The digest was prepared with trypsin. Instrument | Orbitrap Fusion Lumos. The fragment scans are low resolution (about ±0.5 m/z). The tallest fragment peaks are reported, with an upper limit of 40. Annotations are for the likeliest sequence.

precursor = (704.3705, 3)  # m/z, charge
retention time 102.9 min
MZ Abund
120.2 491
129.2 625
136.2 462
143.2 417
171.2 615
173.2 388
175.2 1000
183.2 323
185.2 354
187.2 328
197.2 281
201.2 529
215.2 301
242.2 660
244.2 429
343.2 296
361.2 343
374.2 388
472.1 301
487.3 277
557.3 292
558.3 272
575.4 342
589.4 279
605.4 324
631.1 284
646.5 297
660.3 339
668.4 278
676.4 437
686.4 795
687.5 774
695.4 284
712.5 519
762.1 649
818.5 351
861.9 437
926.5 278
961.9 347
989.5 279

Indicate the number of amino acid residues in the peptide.
Residue count: 20.

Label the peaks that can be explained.
y5 at 575.4; y6 at 646.5; y9 at 989.5; y12(2+) at 631.1; y13(2+) at 712.5; y14(2+) at 762.1; y15(2+) at 818.5; y16(2+) at 861.9; y17(2+) at 926.5; y18(2+) at 961.9; b6 at 589.4; y1-H2O at 129.2; y5-H2O at 557.3; imm Y at 136.2

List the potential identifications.
1. STAESIVYSALETLAQRSGK (0.99)

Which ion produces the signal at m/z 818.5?
m/z 818.5 is labelled y15(2+), which refers to the last 15 residues (IVYSALETLAQRSGK), charge 2+.